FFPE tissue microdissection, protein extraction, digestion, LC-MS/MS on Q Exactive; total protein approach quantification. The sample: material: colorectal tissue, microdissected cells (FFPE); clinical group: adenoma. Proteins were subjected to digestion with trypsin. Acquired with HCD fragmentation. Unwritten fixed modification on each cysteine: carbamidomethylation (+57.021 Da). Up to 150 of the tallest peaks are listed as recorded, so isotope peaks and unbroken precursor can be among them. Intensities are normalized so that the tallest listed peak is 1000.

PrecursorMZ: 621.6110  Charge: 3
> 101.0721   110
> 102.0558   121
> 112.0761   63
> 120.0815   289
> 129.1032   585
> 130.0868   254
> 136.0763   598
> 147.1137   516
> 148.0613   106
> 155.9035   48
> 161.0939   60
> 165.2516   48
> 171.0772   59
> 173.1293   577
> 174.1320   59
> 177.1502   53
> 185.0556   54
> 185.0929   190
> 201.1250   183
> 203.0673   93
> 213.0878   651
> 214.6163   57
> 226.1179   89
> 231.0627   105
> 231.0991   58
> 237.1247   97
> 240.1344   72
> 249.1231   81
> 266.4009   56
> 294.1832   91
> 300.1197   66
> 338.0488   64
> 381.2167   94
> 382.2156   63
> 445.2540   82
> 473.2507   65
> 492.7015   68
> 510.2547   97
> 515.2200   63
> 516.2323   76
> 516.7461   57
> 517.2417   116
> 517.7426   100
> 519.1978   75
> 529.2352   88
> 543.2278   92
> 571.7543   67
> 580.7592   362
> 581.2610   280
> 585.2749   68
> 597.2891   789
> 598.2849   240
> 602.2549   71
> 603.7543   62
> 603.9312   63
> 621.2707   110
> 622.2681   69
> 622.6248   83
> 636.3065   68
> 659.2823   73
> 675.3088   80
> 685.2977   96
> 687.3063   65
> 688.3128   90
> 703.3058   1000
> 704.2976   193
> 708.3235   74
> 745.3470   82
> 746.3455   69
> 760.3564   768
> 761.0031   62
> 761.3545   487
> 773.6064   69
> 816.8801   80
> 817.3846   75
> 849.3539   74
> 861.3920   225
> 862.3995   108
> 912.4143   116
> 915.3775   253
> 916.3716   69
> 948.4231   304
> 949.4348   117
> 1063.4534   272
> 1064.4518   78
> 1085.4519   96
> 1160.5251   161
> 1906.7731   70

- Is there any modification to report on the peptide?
  Negative.

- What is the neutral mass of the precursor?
  1861.811 Da, i.e. (m/z − 1.00728) × 3.

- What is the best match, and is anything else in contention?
  #1 DDQRSTPDSTYSESFK (prob. 0.99)

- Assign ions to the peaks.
  703.3058 b6; 597.2891 y5; 760.3564 y6; 213.0878 PD internal; 136.0763 immonium Y; 129.1032 y1-H2O; 147.1137 y1; 761.3545 y6 iso1; 580.7592 y10 2+; 948.4231 y8; 120.0815 immonium F; 581.2610 y10 2+ iso1; 1063.4534 y9; 130.0868 y1-NH3; 915.3775 b8; 861.3920 y7; 185.0929 PD-CO internal; 1160.5251 y10; 102.0558 immonium E; 949.4348 y8 iso1; 101.0721 immonium Q; 862.3995 y7 iso1; 231.0627 b2; 510.2547 y4; 1085.4519 b10-H2O; 685.2977 b6-H2O; 381.2167 y3; 203.0673 a2; 543.2278 b10-H2O 2+; 294.1832 y2; 675.3088 a6; 816.8801 y14 2+; 1064.4518 y9 iso1; 817.3846 y14 2+ iso1; 602.2549 b5; 492.7015 b9-H2O 2+; 571.7543 y10-H2O 2+; 300.1197 PDS internal; 473.2507 QRST internal; 515.2200 b4

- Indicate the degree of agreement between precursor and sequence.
  The calculated m/z is 621.6061, so the error is +7.8 ppm.